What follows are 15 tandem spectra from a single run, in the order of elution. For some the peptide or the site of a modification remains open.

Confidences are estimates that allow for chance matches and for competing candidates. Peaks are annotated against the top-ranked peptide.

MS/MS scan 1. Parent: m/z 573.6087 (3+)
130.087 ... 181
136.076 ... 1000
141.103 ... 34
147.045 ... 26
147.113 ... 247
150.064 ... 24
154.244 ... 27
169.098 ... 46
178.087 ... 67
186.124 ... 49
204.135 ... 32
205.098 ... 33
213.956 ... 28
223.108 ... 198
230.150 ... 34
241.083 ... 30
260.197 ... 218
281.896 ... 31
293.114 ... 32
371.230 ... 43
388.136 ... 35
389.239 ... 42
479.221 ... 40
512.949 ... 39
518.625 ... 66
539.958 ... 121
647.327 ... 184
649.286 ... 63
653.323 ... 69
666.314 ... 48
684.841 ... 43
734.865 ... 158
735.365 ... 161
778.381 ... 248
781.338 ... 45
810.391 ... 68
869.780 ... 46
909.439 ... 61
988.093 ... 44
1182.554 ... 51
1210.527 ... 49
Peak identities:
  130.087 y1-NH3
  136.076 imm Y
  147.113 y1
  223.108 a2
  260.197 y2
  293.114 YE internal
  371.230 y3-H2O
  388.136 EEE internal
  389.239 y3
  647.327 y5
  649.286 b5-NH3
  666.314 b5
  734.865 y11^2+
  735.365 y11^2+ iso1
  778.381 y12^2+
  781.338 b6
  810.391 y6
  909.439 b7
  1182.554 y9
Sequence: YSTK[Carbamidomethyl]EDKYEEEIK
Confidence in the match: 65%
Could also be: none of these, probability 35%

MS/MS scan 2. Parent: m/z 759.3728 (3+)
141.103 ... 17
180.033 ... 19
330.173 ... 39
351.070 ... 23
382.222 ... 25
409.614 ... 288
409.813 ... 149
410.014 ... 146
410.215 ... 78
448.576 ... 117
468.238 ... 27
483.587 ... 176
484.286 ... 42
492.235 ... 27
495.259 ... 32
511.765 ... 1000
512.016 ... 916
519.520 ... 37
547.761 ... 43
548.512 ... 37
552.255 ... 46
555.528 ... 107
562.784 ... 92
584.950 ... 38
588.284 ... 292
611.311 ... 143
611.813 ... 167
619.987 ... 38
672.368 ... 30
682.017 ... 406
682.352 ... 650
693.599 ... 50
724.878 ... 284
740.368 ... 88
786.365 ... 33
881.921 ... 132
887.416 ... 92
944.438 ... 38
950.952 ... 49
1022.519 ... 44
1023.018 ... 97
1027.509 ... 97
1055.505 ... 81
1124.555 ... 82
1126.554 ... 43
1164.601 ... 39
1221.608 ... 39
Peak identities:
  562.784 y9^2+
  611.311 y10^2+
  611.813 y10^2+ iso1
  672.368 y5
  887.416 b8
  1027.509 y8
  1055.505 b10
  1124.555 y9
  1221.608 y10
Sequence: KEENEVSAPAPPPEEPNK[Carbamidomethyl]EK
Confidence in the match: 20%
Could also be: KEENEVSAPAPPPEEPNKE[Carbamidomethyl]K, probability 15%; none of these, probability 65%

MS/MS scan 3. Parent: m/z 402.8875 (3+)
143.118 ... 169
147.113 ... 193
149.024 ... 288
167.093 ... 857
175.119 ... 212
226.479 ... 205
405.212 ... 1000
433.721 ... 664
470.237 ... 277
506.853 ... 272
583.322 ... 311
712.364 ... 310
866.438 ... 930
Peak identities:
  147.113 y1
  405.212 y6^2+
  433.721 y7^2+
  470.237 y3
  583.322 y4
  712.364 y5
  866.438 y7
Sequence: AGLVGPELH[Carbamidomethyl]EK
Confidence in the match: 60%
Could also be: AGLVGPELHE[Carbamidomethyl]K, probability 10%; none of these, probability 30%

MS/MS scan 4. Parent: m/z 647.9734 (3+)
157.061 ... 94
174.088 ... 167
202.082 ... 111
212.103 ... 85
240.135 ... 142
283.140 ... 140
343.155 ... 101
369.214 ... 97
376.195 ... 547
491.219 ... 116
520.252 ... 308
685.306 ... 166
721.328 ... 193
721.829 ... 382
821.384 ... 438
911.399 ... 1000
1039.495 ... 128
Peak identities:
  174.088 a2
  202.082 b2
  283.140 b3-H2O
  343.155 y6^2+
  376.195 y4
  491.219 y5
  520.252 y9^2+
  685.306 y6
  721.328 y12^2+
  821.384 y14^2+
  911.399 y8
  1039.495 y9
Sequence: NSVSLSWEKPEH[Carbamidomethyl]DGGSR
Confidence in the match: 75%
Could also be: none of these, probability 25%

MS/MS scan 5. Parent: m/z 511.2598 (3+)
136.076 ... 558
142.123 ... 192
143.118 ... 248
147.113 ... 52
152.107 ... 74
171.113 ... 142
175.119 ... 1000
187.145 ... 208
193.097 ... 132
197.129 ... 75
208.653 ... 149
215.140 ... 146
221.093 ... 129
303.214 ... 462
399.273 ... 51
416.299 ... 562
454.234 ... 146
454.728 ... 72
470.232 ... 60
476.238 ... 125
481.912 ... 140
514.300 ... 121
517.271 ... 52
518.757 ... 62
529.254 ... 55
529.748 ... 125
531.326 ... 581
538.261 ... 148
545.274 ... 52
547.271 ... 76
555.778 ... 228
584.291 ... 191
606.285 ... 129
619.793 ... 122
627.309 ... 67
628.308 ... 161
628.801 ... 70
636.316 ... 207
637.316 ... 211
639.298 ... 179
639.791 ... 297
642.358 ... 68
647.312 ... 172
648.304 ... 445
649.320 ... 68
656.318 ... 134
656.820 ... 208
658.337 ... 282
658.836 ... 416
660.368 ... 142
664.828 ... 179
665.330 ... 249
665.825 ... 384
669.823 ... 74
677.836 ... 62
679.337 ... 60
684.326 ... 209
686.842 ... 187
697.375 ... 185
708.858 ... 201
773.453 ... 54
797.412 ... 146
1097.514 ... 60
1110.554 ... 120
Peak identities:
  136.076 imm Y
  175.119 y1
  187.145 a2
  197.129 b2-H2O
  208.653 y3^2+
  215.140 b2
  303.214 y2
  399.273 y3-NH3
  416.299 y3
  454.234 y7-H2O^2+
  454.728 y7-NH3^2+
  514.300 y4-NH3
  518.757 y8-NH3^2+
  531.326 y4
  679.337 b11^2+
  684.326 y5
  797.412 y6
Sequence: LTYTQQLEDLKR with an aluminium ion in place of three protons (+23.958 Da); the site is not settled
Confidence in the match: 90%
From protein: Myosin-7 (Myh7, Q91Z83)

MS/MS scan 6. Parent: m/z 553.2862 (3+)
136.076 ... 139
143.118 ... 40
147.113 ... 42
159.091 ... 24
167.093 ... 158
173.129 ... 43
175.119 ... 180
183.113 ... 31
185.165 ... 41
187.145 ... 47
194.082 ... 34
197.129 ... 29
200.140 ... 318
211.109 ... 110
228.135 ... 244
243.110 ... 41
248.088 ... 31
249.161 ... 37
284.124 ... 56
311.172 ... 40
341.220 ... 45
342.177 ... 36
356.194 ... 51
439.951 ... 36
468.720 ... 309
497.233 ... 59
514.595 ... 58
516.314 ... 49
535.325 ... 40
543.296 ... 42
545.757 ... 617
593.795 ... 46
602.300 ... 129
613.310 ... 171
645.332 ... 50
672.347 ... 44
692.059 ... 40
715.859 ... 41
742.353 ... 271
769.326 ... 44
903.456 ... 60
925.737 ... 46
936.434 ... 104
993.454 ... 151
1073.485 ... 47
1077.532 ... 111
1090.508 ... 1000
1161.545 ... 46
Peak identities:
  136.076 imm Y
  175.119 y1
  200.140 a2
  211.109 b2-NH3
  228.135 b2
  243.110 QN internal
  341.220 NLL internal
  342.177 b3
  356.194 QNL internal
  468.720 y6^2+
  497.233 y7^2+
  545.757 y8^2+
  602.300 y9^2+
  613.310 y4
  715.859 y11^2+
  742.353 y5
  769.326 PGH[Carbamidomethyl]EYQ internal
  936.434 y6
  993.454 y7
  1073.485 y8-NH3
  1090.508 y8
Sequence: VQNLLPGH[Carbamidomethyl]EYQFR
Confidence in the match: 75%
Could also be: none of these, probability 25%

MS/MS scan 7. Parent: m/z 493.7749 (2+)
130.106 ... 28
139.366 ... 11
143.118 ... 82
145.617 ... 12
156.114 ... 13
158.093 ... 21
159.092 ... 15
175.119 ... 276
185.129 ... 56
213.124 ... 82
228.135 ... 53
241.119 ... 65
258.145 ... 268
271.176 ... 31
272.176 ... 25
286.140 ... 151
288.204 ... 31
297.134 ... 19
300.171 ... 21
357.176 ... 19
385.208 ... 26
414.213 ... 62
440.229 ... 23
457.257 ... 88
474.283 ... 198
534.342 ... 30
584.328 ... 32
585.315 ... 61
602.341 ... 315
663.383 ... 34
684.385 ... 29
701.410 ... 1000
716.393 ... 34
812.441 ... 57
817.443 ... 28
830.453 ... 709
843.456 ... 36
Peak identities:
  158.093 y1-NH3
  159.092 imm W
  175.119 y1
  228.135 VQ internal
  258.145 a2
  271.176 y2-NH3
  272.176 WL-CO internal
  286.140 b2
  288.204 y2
  300.171 WL internal
  357.176 EVQ internal
  385.208 b3
  414.213 VQW internal
  457.257 y3-NH3
  474.283 y3
  584.328 y4-H2O
  585.315 y4-NH3
  602.341 y4
  684.385 y5-NH3
  701.410 y5
  830.453 y6
Sequence: [Carbamidomethyl]-VEVQWLR
Confidence in the match: 85%
Could also be: none of these, probability 15%
Calculated monoisotopic mass: 985.5345 Da; Intensity explained: 85%; Bond coverage: 6 of 6; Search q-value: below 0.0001; From protein: Titin (Ttn, A2ASS6); Order not fixed by the main ion series: none

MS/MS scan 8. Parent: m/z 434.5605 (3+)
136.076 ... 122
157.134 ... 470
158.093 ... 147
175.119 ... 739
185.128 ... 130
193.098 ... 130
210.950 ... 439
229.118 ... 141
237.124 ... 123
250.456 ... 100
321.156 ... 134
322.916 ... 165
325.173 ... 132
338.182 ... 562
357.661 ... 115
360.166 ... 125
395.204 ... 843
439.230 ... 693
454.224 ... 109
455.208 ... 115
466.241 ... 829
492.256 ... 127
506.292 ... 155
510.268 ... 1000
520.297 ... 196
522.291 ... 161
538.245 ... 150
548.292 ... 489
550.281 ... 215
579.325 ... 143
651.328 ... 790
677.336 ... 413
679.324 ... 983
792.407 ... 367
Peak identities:
  136.076 imm Y
  157.134 a2
  158.093 y1-NH3
  175.119 y1
  185.128 b2
  321.156 y2-NH3
  338.182 y2
  439.230 y3
  492.256 y4-H2O
  510.268 y4
  550.281 b5
  651.328 a6
  679.324 b6
  792.407 b7
Sequence: LALDIEIATYR, carrying an aluminium ion in place of three protons (+23.958 Da) at an undetermined site
Confidence in the match: 45%
Could also be: LALDLEIATYR with an aluminium ion in place of three protons (+23.958 Da) (unlocalised), probability 45%

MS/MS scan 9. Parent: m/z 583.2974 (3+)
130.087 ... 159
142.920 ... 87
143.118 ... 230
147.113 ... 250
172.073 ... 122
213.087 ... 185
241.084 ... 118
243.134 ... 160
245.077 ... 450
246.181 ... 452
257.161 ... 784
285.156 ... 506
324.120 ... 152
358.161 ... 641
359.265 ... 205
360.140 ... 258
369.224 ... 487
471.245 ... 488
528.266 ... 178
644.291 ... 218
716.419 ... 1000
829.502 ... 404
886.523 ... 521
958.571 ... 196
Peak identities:
  130.087 y1-NH3
  147.113 y1
  172.073 b1
  243.134 EI internal
  245.077 DE internal
  246.181 y2
  257.161 a2
  285.156 b2
  358.161 LDE internal
  359.265 y3
  360.140 TEE internal
  471.245 LDEI internal
  644.291 b5
  716.419 y6
  829.502 y7
  886.523 y8
Sequence: [Carbamidomethyl]-NLTEEM[Oxidation]AGLDEIIVK
Confidence in the match: 90%
Calculated monoisotopic mass: 1746.8710 Da; Intensity explained: 80%; Bond coverage: 9 of 14; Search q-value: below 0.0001; From protein: Myosin-7 (Myh7, Q91Z83); Order not fixed by the main ion series: T3-E5, M6-A7, D10-I12

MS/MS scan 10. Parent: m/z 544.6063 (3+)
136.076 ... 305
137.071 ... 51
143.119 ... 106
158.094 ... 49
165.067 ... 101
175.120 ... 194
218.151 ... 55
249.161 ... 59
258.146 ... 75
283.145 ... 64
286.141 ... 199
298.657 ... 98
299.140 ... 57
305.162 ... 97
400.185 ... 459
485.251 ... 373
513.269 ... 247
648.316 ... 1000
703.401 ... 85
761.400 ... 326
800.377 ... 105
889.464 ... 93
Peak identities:
  136.076 imm Y
  158.094 y1-NH3
  175.120 y1
  258.146 a2
  286.141 b2
  305.162 y2-NH3
  400.185 b3
  485.251 y3
  513.269 b4
  648.316 y4
  761.400 y5
  800.377 b7
  889.464 y7
Sequence: [Carbamidomethyl]-VENLTEGAIYYFR
Confidence in the match: 75%
Could also be: none of these, probability 25%

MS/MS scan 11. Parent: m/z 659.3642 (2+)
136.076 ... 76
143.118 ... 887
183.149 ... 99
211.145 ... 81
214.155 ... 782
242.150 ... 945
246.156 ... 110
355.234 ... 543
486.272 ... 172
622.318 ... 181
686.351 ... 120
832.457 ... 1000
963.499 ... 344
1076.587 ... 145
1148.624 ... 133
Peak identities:
  143.118 a1
  183.149 PL-CO internal
  211.145 PL internal
  214.155 a2
  242.150 b2
  355.234 b3
  486.272 b4
  622.318 y5
  686.351 PLFQAE internal
  832.457 y7
  963.499 y8
  1076.587 y9
Sequence: [Carbamidomethyl]-IALMPLFQAEK
Confidence in the match: 40%
Could also be: none of these, probability 60%

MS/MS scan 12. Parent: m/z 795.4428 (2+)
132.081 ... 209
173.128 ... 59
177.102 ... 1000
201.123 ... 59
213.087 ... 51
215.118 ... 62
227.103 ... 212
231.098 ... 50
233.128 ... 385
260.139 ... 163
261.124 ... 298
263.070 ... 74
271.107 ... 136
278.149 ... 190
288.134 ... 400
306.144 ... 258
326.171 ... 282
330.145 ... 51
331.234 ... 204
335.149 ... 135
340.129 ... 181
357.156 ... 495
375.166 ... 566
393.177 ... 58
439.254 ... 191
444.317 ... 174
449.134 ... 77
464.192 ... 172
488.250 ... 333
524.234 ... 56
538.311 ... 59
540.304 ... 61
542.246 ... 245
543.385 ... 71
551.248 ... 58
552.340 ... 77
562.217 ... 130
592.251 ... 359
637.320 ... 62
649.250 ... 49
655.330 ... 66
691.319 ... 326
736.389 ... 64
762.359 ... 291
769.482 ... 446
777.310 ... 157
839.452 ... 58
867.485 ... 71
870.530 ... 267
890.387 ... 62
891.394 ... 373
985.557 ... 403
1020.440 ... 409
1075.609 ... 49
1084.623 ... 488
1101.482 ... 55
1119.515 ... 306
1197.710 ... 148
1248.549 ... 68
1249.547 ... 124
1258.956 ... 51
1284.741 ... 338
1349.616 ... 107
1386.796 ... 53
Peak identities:
  177.102 a1
  201.123 y2-NH3
  227.103 PE internal
  278.149 a2
  288.134 b2-H2O
  306.144 b2
  326.171 PEV internal
  331.234 y3
  375.166 b3-H2O
  393.177 b3
  439.254 PEVI internal
  444.317 y4
  488.250 b4-H2O
  543.385 y5
  552.340 PEVIL internal
  769.482 y7
  870.530 y8
  985.557 y9
  1084.623 y10
  1197.710 y11
  1284.741 y12
Sequence: [Carbamidomethyl]-FTSIVDTPEVILAK
Confidence in the match: 70%
Could also be: none of these, probability 30%

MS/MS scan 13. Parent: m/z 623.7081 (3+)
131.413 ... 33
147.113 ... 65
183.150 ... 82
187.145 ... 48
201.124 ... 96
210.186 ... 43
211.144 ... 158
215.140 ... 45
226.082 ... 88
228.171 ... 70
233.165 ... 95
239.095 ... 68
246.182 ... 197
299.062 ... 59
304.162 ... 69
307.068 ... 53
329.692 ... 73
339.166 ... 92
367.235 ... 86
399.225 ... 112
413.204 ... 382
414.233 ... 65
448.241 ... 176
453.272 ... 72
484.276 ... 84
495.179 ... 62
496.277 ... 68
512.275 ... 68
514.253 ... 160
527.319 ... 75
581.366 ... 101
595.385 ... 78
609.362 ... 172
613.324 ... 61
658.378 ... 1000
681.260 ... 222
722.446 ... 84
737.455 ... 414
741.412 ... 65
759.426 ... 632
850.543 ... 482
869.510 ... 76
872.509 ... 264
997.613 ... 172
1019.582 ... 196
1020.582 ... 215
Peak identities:
  147.113 y1
  187.145 IT-CO internal
  201.124 LS internal
  211.144 b2-NH3
  215.140 IT internal
  228.171 b2
  246.182 y2
  329.692 y6^2+
  399.225 TPLS internal
  413.204 PLSD internal
  414.233 b3
  448.241 y4
  512.275 PLSDV internal
  527.319 b4
  658.378 y6
  737.455 b6
  741.412 y7-H2O
  759.426 y7
  850.543 b7
  872.509 y8
  997.613 b8
  1019.582 y9
  1020.582 y9 iso1
Sequence: VKE[Carbamidomethyl]LPLIFITPLSDVK
Confidence in the match: 45%
Could also be: [Carbamidomethyl]-VKELPLIFITPLSDVK, probability 25%; none of these, probability 30%

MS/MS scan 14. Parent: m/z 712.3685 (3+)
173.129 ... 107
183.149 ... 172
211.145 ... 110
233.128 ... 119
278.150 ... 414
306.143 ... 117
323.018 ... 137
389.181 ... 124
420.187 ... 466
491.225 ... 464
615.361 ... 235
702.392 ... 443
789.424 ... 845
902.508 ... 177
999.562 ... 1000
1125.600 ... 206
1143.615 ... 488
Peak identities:
  183.149 PL-CO internal
  211.145 PL internal
  278.150 a2
  306.143 b2
  389.181 PGFS internal
  420.187 b4
  491.225 b5
  615.361 y5
  702.392 y6
  789.424 y7
  902.508 y8
  999.562 y9
  1125.600 y11-H2O
  1143.615 y11
Sequence: [Carbamidomethyl]-TFGGAPGFSLGSPLSSPVFPR
Confidence in the match: 40%
Could also be: none of these, probability 60%

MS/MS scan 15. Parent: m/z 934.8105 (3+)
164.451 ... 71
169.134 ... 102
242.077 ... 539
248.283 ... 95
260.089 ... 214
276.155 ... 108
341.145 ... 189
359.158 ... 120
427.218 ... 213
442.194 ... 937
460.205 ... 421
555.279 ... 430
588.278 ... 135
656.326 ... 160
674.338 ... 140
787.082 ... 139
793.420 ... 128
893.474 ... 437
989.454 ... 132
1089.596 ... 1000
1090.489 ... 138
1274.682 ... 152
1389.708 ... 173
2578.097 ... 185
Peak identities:
  242.077 b2-H2O
  260.089 b2
  276.155 y2
  341.145 b3-H2O
  359.158 b3
  427.218 PTID internal
  442.194 b4-H2O
  460.205 b4
  555.279 b5-H2O
  588.278 PVNNY internal
  656.326 b6-H2O
  674.338 b6
  793.420 y15-H2O^2+
  893.474 y7
  989.454 b8
  1089.596 y9
  1274.682 y12
  1389.708 y13
Sequence: [Carbamidomethyl]-DSVTITWEIPTIDGGAPVNNYIIEK
Confidence in the match: 40%
Could also be: none of these, probability 60%

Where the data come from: The sample material stems from Mus musculus. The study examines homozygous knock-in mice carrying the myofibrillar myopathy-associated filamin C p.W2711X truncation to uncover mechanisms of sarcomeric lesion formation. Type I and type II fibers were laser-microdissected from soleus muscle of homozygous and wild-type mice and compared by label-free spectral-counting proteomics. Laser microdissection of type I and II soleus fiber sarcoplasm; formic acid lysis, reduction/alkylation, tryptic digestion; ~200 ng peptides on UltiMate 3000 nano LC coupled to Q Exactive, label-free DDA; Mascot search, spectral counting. Sample conditions: material: soleus muscle fiber sarcoplasm, laser-microdissected; extract: tryptic digest. Enzyme: trypsin. Instrument = Q Exactive.